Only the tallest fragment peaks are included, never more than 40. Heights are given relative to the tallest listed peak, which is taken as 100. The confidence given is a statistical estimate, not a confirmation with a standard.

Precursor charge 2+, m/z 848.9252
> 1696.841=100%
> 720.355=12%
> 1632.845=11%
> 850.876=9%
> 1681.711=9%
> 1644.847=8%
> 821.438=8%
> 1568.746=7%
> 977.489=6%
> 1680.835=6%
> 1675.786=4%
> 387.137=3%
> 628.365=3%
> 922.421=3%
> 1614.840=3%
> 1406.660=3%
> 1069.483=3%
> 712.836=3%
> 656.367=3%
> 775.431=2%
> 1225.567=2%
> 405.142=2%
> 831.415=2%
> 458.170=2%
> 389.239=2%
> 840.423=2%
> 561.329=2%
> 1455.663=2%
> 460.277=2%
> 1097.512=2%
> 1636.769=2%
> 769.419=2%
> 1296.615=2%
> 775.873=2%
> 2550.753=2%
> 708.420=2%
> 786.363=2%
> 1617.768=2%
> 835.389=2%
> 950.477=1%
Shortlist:
  KKEELFSDPM(+15.99)SEIK 0.99
Modified residues: oxidation on M10
Theoretical neutral mass: 1695.8389 Da
Precursor mass error: -1.8 ppm
Measured neutral mass: 1695.836 Da
Residues whose order the peaks leave open: K2-L5, P9-S11, E12-I13
Peak identities: y3 at 389.239 | y6 at 720.355 | y7 at 835.389 | y8 at 922.421 | y9 at 1069.483 | y13 at 1568.746 | b5 at 628.365 | b6 at 775.431 | b8 at 977.489 | b13++ at 775.873 | precursor at 1696.841

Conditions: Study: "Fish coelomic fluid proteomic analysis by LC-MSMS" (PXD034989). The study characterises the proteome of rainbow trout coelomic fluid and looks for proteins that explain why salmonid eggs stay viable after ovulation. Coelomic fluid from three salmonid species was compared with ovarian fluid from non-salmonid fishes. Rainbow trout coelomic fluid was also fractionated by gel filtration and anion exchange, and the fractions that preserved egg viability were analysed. Cleavage enzyme: trypsin. Source instrument: timsTOF Pro.